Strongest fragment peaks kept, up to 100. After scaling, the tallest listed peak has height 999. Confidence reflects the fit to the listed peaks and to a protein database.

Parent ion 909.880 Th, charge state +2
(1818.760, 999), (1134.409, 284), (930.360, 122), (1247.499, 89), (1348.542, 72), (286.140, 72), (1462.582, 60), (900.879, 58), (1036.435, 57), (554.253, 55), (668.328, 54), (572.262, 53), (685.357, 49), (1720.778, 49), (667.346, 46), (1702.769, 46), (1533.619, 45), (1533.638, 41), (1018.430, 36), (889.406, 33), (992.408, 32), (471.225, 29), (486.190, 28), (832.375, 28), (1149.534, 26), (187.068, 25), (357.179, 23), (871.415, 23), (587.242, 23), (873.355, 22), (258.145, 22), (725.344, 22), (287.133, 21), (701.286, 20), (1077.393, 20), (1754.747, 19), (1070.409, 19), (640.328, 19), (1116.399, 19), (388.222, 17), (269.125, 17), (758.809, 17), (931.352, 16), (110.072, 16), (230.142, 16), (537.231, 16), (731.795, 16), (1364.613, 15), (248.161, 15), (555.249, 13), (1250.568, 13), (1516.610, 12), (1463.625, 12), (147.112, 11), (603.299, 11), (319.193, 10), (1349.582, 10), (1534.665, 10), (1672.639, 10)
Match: DAVANTLGM(+15.99)GGDNTS(+79.97)ATK (good, 95%)
Molecular formula: C68H116N21O33PS
Calculated monoisotopic mass: 1817.7503 Da
Explained intensity: 88%
Bond coverage: 14 of 17
Peak labels: y1 147.112, b2 187.068, y2 248.161, a3 258.145, internal-ANT-H2O 269.125, b3 286.140, internal-ANT 287.133, y3 319.193, b4 357.179, y4-H3PO4 388.222, b5 471.225, y4 486.190, b6-H2O 554.253, b6-NH3 555.249, b6 572.262, y5 587.242, y6-H3PO4 603.299, b7-H2O 667.346, b7-NH3 668.328, b7 685.357, y6 701.286, b8-NH3 725.344, y14++ 731.795, y15-NH3++ 758.809, y9-H3PO4 832.375, b9-H2O 871.415, b9 889.406, parent-H2O++ 900.879, y9 930.360, y11-H3PO4 1036.435, y11-CH4SO 1070.409, y10 1077.393, y11-H2O 1116.399, y11 1134.409, y12-H3PO4 1149.534, y12 1247.499, y13-H3PO4 1250.568, y13 1348.542, y14-H3PO4 1364.613, y14 1462.582, y15-NH3 1516.610, y15 1533.619, b17 1672.639, parent 1818.760

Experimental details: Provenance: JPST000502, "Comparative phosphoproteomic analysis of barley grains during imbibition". Digestion protease: trypsin. Acquisition instrument: TripleTOF 5600.